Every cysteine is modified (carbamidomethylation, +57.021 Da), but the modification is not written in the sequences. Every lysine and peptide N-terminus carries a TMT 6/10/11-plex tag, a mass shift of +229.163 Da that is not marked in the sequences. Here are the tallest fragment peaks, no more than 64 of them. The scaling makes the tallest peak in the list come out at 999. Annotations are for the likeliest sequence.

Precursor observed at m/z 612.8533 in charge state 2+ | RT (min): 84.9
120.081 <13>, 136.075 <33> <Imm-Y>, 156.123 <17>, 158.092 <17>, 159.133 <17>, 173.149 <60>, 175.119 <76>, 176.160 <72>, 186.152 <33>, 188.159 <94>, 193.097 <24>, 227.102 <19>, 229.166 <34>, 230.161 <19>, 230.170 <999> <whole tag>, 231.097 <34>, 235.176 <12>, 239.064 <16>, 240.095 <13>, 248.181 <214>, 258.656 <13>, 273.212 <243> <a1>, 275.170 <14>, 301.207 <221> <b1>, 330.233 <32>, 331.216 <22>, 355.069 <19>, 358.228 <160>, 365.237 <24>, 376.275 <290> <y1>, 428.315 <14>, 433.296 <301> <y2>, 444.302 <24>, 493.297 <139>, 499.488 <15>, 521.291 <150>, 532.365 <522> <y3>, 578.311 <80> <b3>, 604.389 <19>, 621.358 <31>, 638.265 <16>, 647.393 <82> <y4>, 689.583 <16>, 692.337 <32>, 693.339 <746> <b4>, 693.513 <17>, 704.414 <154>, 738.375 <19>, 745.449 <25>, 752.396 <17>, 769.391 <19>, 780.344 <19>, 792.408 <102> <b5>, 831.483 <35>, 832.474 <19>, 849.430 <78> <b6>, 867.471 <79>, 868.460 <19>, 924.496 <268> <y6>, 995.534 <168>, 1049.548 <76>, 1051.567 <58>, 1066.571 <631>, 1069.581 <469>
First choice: AYNDVGK - fairly high, 95%
Modifications: only the fixed ones
Precursor error: +0.4 ppm
Explained intensity: 54%
Cleavages seen: 5 of 6
Protein's organism: Homo sapiens
Residues the ladder does not order: Y2-N3

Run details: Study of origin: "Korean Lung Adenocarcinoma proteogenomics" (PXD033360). The sample was taken from Homo sapiens. Experimental condition: material: lung tissue; clinical group: never-smoker lung adenocarcinoma without EGFR or ALK alteration; extract: tryptic peptides, high-pH reversed-phase fraction, global proteome; fraction: 12. enzyme=trypsin. The fragmentation method was HCD, and the measurements were made on Q Exactive.